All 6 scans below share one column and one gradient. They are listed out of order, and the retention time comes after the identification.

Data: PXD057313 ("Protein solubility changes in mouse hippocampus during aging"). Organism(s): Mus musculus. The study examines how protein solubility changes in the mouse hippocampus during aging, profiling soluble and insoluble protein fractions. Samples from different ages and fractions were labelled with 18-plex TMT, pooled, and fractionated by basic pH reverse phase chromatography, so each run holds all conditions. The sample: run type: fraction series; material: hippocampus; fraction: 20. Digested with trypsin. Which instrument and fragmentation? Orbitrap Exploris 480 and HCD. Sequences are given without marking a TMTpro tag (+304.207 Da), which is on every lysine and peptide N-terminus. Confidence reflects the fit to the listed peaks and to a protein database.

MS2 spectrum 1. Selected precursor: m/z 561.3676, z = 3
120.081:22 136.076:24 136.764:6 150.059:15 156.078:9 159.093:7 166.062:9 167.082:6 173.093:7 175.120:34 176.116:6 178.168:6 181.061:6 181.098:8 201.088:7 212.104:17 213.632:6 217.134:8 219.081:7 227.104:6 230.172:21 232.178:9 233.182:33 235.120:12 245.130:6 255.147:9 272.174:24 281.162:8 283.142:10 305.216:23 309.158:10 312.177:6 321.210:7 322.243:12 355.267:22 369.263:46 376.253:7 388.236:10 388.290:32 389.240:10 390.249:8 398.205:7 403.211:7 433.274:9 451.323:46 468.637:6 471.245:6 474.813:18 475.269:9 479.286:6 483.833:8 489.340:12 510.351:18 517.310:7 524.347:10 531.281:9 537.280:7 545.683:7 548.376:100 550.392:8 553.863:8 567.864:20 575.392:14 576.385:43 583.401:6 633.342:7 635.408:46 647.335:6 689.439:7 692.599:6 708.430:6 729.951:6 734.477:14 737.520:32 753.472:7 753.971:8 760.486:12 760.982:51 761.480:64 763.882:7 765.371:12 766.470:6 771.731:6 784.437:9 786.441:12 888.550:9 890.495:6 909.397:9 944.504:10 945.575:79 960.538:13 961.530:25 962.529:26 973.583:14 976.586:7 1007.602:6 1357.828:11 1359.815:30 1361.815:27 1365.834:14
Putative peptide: KPNVSPK
Confidence: probable, 95%
Could also be: none close
Peak labels:
- 451.32: y1
- 548.38: y2
- 635.41: y3
- 734.48: y4
- 945.58: y6
- 737.52: b1
- 369.26: b1^2
- 474.81: b3^2
- 524.35: b4^2
- 567.86: b5^2
- 398.21: internal PNVS
- 305.22: cleaved tag
RT (min): 58.7

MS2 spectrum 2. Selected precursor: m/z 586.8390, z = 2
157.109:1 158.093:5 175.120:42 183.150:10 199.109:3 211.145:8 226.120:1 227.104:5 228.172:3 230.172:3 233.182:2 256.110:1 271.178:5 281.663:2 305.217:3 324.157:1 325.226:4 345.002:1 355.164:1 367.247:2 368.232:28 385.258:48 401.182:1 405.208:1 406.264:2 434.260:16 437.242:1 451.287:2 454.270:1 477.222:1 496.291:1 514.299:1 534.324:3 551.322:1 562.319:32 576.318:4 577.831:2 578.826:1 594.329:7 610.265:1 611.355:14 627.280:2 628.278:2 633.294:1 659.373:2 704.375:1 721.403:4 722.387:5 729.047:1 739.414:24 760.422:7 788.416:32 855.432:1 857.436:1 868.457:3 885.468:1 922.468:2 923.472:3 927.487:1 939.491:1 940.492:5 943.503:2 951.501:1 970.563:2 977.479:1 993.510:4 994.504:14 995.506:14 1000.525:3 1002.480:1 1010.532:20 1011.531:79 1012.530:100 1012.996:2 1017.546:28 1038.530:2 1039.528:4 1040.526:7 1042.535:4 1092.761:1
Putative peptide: EQPEPLR
Confidence: confident, 99%
Could also be: none close
Peak labels:
- 175.12: y1
- 385.26: y3
- 514.30: y4
- 611.36: y5
- 739.41: y6
- 434.26: b1
- 562.32: b2
- 659.37: b3
- 788.42: b4
- 885.47: b5
- 157.11: y1-18
- 158.09: y1-17
- 271.18: y2-17
- 367.25: y3-18
- 368.23: y3-17
- 496.29: y4-18
- 594.33: y5-17
- 721.40: y6-18
- 722.39: y6-17
- 406.26: a1
- 534.32: a2
- 760.42: a4
- 577.83: parent-18^2
- 183.15: internal PL-28
- 199.11: internal PE-28
- 211.15: internal PL
- 226.12: internal QP
- 227.10: internal PE
- 324.16: internal PEP
- 355.16: internal QPE
- 437.24: internal PEPL
- 305.22: cleaved tag
RT (min): 31.7

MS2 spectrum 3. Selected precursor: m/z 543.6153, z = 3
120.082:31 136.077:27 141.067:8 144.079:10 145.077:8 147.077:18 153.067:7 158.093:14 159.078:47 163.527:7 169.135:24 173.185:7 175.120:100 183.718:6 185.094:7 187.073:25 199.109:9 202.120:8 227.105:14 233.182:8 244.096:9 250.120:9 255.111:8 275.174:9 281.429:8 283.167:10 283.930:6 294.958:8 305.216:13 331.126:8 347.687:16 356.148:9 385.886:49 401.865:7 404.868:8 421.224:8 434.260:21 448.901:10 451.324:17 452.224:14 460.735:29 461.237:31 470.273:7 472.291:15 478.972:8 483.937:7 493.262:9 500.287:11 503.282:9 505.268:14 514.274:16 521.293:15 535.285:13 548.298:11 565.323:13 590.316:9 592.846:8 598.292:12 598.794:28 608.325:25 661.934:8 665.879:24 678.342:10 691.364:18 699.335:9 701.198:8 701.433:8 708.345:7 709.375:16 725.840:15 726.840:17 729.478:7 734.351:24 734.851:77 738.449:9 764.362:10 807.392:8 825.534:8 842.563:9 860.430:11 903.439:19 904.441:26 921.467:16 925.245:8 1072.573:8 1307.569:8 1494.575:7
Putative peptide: ESSTPEEFSRR
Confidence: confident, 99%
Could also be: none close
Peak labels:
- 175.12: y1
- 565.32: y4
- 283.17: y4^2
- 347.69: y5^2
- 460.74: y7^2
- 598.29: y10^2
- 434.26: b1
- 521.29: b2
- 608.33: b3
- 709.38: b4
- 158.09: y1-17
- 548.30: y4-17
- 903.44: y7-17
- 452.22: y7-17^2
- 503.28: b2-18
- 590.32: b3-18
- 691.36: b4-18
- 356.15: internal PEE
- 120.08: F immonium
- 305.22: cleaved tag
- 461.24: y7^2 M+1
RT (min): 30.9

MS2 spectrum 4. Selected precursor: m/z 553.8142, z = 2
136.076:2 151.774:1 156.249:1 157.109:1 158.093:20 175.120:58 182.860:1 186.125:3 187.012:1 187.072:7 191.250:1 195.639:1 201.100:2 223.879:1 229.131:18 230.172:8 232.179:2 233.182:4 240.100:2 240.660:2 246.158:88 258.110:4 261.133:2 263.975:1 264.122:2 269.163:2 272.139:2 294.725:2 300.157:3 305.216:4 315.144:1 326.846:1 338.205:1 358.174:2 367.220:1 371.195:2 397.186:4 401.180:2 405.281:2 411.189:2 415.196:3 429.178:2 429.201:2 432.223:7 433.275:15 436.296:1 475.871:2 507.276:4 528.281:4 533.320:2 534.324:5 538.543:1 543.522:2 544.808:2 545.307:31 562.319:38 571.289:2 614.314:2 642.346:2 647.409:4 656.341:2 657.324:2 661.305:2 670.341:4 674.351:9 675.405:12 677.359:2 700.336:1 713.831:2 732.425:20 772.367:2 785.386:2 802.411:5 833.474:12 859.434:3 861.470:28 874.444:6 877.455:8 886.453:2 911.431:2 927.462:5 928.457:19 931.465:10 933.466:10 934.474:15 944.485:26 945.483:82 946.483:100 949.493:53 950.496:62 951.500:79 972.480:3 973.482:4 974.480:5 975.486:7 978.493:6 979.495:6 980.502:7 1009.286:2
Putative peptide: QELGEAR
Confidence: confident, 99%
Could also be: none close
Peak labels:
- 175.12: y1
- 246.16: y2
- 432.22: y4
- 545.31: y5
- 674.35: y6
- 433.28: b1
- 562.32: b2
- 675.41: b3
- 732.43: b4
- 861.47: b5
- 157.11: y1-18
- 158.09: y1-17
- 229.13: y2-17
- 358.17: y3-17
- 415.20: y4-17
- 528.28: y5-17
- 656.34: y6-18
- 657.32: y6-17
- 405.28: a1
- 534.32: a2
- 647.41: a3
- 833.47: a5
- 544.81: parent-18^2
- 240.10: internal GEA-18
- 258.11: internal GEA
- 300.16: internal ELG
- 371.20: internal LGEA
- 429.20: internal ELGE
- 305.22: cleaved tag
RT (min): 22.8

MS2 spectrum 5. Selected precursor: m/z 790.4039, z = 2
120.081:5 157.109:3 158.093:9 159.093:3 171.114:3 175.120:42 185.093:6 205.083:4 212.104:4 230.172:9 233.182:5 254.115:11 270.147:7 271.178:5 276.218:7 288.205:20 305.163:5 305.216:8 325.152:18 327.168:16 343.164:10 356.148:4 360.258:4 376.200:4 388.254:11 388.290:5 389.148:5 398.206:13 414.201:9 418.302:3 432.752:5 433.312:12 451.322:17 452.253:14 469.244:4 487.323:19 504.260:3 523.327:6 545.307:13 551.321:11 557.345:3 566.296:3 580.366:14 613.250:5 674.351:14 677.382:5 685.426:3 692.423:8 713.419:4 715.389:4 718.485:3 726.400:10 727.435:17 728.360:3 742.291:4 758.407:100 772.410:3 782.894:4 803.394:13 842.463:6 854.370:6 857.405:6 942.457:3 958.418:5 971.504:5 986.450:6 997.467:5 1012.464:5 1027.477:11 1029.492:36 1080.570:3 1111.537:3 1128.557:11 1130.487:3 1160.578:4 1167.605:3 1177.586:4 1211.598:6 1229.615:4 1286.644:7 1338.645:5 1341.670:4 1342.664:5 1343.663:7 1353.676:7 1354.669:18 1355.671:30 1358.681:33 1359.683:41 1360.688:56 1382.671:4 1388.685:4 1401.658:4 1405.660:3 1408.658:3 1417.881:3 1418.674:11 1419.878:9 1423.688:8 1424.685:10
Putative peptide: M(ox)VPEEEQELR
Confidence: confident, 99%
Could also be: none close
Peak labels:
- 175.12: y1
- 288.21: y2
- 545.31: y4
- 674.35: y5
- 803.39: y6
- 1029.49: y8
- 1128.56: y9
- 452.25: b1
- 551.32: b2
- 157.11: y1-18
- 158.09: y1-17
- 271.18: y2-17
- 1012.46: y8-17
- 1111.54: y9-17
- 487.32: b2-64
- 713.42: b4-64
- 842.46: b5-64
- 971.50: b6-64
- 523.33: a2
- 758.41: parent-64^2
- 356.15: internal PEE
- 613.25: internal PEEEQ
- 742.29: internal PEEEQE
- 305.22: cleaved tag
RT (min): 65.8

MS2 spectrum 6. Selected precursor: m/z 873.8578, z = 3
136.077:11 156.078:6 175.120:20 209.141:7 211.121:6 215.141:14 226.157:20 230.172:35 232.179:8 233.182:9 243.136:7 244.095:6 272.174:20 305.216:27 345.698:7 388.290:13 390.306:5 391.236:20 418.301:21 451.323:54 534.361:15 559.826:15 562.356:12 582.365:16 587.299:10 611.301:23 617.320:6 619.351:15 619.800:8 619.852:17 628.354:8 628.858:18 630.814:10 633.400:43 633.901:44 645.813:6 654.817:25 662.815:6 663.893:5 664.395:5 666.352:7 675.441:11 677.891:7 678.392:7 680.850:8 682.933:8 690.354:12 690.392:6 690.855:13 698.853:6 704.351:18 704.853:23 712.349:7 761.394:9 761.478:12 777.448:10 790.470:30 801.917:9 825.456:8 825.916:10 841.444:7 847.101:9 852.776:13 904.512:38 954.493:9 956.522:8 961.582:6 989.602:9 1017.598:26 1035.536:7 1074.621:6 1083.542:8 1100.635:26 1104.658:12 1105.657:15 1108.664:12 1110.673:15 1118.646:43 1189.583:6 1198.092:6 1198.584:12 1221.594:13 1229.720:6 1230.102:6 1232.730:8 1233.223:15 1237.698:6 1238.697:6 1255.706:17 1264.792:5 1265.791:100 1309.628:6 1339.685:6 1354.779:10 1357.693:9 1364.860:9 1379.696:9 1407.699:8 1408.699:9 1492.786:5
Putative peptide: IGSLDNITHVPGGGNKK
Confidence: confident, 99%
Could also be: none close
Peak labels:
- 451.32: y1
- 1265.79: y7
- 633.40: y7^2
- 1364.86: y8
- 682.93: y8^2
- 418.30: b1
- 562.36: b3
- 675.44: b4
- 790.47: b5
- 904.51: b6
- 1017.60: b7
- 1118.65: b8
- 1255.71: b9
- 628.35: b9^2
- 1354.78: b10
- 677.89: b10^2
- 1100.64: b8-18
- 1237.70: b9-18
- 619.35: b9-18^2
- 390.31: a1
- 534.36: a3
- 989.60: a7
- 305.22: cleaved tag
- 619.85: b9-18^2 M+1
- 633.90: y7^2 M+1
- 678.39: b10^2 M+1
- 1238.70: b9-18 M+1
RT (min): 89.1